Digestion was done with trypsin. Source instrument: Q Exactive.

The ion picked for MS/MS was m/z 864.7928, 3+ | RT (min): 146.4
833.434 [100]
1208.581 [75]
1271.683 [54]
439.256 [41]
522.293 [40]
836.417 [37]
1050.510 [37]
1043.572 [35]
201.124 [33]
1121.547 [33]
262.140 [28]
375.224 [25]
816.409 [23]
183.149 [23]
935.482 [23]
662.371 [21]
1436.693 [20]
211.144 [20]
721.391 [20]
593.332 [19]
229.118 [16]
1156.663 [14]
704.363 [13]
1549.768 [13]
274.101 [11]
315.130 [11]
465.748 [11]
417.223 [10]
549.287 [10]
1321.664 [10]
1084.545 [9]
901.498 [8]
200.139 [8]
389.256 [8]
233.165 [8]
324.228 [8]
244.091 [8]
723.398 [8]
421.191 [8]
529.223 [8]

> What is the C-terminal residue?
Lysine, i.e. K.

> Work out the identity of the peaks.
b7 (833.434); y11 (1208.581); b11 (1271.683); int. PLLD (439.256); y4 (522.293); y7 (836.417); y9 (1050.510); b9 (1043.572); int. IS (201.124); y10 (1121.547); y2 (262.140); y3 (375.224); b7-NH3 (816.409); int. PL-CO (183.149); y8 (935.482); b5 (662.371); y13 (1436.693); int. PL (211.144); y6 (721.391); y5 (593.332); int. LD (229.118); b10 (1156.663); y6-NH3 (704.363); y14 (1549.768); int. SAD (274.101); int. DQA (315.130); b8^2+ (465.748); b7^2+ (417.223); b4 (549.287); y12 (1321.664); b3 (389.256); int. PLL (324.228); int. DQ (244.091); int. LFC(cam) (421.191)

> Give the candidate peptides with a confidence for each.
KLFC(cam)IGNPLLDISADVDQAFLDK
Confidence in the match: near certain, 99%

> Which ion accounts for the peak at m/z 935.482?
Ion y8 is the peak at m/z 935.482: the last 8 residues (VDQAFLDK), charge 1+.